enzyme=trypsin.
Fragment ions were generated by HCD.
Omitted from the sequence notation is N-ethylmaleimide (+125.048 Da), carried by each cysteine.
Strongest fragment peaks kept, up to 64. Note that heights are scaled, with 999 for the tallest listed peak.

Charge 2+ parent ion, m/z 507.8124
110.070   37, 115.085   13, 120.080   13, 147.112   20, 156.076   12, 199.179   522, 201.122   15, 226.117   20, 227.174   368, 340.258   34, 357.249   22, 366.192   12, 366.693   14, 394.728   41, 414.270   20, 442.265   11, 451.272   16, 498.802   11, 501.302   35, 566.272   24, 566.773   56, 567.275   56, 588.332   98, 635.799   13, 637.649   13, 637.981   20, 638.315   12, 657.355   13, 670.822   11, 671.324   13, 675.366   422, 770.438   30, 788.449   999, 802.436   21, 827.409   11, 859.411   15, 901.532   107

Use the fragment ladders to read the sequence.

Charge 2+ and m/z 507.8124 put the neutral mass of the precursor at 1013.610 Da.

The y-ion series, read from the C-terminus, with a start of 19.018 (water plus a proton):
y1 147.112: +128.094 = K
y3 357.249: +210.137 = maybe L/I + P; order not shown
y4 414.270: +57.021 = G
y5 501.302: +87.032 = S
y6 588.332: +87.030 = S
y7 675.366: +87.034 = S
y8 788.449: +113.083 = L/I
y9 901.532: +113.083 = L/I
Remaining mass between the last y ion and MH+: 113.09 = L/I

b fragments, read from the N-terminus, starting with one proton (1.007):
b2 227.174: +226.167 = tentatively L/I + L/I
b3 340.258: +113.084 = L/I

Result: LLLSSSG{210.137}K, incomplete where a mass is shown. L is written for L/I.

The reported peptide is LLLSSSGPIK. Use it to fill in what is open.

210.137 Da is PI, whose residues add up to 210.137.
Whole peptide: calculated 1013.612 Da, measured 1013.610.

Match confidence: confident, 99%
Ion assignments: y8 = 788.45, a2 = 199.18, y7 = 675.37, b2 = 227.17, y9 = 901.53, y6 = 588.33, y8++ = 394.73, y5 = 501.30, b3 = 340.26, y8-H2O = 770.44, y3 = 357.25, y1 = 147.11, y4 = 414.27, y9++ = 451.27, internal-LS = 201.12, y7-H2O = 657.36, y9-H2O++ = 442.27, prec-H2O++ = 498.80